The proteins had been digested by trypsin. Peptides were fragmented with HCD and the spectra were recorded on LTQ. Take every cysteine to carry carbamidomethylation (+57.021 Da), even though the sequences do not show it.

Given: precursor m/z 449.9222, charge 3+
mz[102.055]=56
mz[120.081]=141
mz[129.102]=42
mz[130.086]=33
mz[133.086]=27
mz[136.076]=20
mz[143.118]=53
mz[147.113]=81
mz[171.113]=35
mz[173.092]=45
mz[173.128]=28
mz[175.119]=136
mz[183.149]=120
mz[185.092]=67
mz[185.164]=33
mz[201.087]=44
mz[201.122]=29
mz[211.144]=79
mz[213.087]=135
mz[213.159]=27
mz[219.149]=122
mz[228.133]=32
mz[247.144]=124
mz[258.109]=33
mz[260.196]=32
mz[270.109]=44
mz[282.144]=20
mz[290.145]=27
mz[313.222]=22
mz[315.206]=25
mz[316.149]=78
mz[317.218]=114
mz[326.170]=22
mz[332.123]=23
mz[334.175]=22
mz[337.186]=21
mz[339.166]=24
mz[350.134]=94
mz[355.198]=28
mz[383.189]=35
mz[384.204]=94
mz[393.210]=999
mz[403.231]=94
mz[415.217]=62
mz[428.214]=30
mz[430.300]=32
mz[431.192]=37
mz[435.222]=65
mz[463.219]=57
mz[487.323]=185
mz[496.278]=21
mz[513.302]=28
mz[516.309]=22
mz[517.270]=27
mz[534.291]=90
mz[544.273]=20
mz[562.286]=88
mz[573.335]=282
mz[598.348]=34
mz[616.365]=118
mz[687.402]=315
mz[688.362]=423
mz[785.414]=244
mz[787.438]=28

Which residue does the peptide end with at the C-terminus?
K (lysine).

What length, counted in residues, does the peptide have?
Residue count: 13.

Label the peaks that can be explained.
147.113 y1 +K, 260.196 y2 +I, 317.218 y3 +G, 430.300 y4 +L, 487.323 y5 +G, 616.365 y6 +E, 687.402 y7 +A, 247.144 b2 +VF, 334.175 b3 +S, 562.286 b5 +DI, 129.102 y1-H2O, 130.086 y1-NH3, 598.348 y6-H2O, 431.192 b4-H2O, 544.273 b5-H2O, 219.149 a2, 534.291 a5, 228.133 internal-GLG, 258.109 internal-AEG, 316.149 internal-SDI, 332.123 internal-FSD-H2O, 350.134 internal-FSD, 415.217 internal-SDIV, 463.219 internal-FSDI, 102.055 imm. E, 120.081 imm. F

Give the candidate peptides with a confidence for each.
VFSDIVAEGLGIK
Est. probability: 0.99